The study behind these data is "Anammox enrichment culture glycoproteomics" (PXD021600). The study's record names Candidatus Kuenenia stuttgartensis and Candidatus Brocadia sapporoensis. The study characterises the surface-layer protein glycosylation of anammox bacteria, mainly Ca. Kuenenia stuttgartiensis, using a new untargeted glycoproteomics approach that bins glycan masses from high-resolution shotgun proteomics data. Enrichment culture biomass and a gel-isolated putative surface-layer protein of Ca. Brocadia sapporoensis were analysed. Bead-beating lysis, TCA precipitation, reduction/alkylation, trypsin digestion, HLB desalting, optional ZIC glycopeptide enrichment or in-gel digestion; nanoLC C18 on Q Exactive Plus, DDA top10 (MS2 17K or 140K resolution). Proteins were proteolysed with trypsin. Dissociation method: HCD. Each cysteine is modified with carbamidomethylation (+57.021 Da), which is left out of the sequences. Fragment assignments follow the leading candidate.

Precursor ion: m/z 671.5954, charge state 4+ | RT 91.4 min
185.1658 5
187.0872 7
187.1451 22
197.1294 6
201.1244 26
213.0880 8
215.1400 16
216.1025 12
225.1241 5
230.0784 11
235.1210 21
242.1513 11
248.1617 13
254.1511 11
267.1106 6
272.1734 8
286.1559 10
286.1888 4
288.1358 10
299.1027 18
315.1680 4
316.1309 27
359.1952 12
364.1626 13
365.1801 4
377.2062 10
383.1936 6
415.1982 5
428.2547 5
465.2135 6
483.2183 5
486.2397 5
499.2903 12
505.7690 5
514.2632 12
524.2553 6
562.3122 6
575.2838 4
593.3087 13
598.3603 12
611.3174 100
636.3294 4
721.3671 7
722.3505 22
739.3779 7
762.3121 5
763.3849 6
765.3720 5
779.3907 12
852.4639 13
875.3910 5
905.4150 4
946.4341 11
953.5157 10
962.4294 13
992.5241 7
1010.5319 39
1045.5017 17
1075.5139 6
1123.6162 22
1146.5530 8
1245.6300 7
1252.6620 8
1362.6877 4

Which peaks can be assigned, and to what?
- y2 +TK, 248.1617
- y3 +E, 377.2062
- y4 +H, 514.2632
- y5 +P, 611.3174
- y6 +Q, 739.3779
- y7 +L, 852.4639
- y8 +T, 953.5157
- y9 +G, 1010.5319
- y9++, 505.7690
- y10 +L, 1123.6162
- y10++, 562.3122
- y11 +E, 1252.6620
- b2 +SI, 201.1244
- b3 +N, 315.1680
- b8, 905.4150
- b9 +G, 962.4294
- b10 +I, 1075.5139
- b11 +A, 1146.5530
- b12 +V, 1245.6300
- y3-H2O, 359.1952
- y5-H2O, 593.3087
- y6-H2O, 721.3671
- y6-NH3, 722.3505
- y9-H2O, 992.5241
- int TL-CO, 187.1451
- int TL-H2O, 197.1294
- int TL, 215.1400
- int ND, 230.0784
- int PH, 235.1210
- int LQ, 242.1513
- int HE, 267.1106
- int VW, 286.1559
- int WE-CO, 288.1358
- int WE, 316.1309
- int PHE, 364.1626
- int VWE, 415.1982
- int KEGI, 428.2547
- int PHET, 465.2135
- int AVWE, 486.2397

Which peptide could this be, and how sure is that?
SINDSMKEGIAVWELGTLQPHETK (0.99)

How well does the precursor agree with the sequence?
With a calculated m/z of 671.5904, the error comes to +7.5 ppm.

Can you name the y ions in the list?
y2, y3, y4, y5, y6, y7, y8, y9, y10 and y11.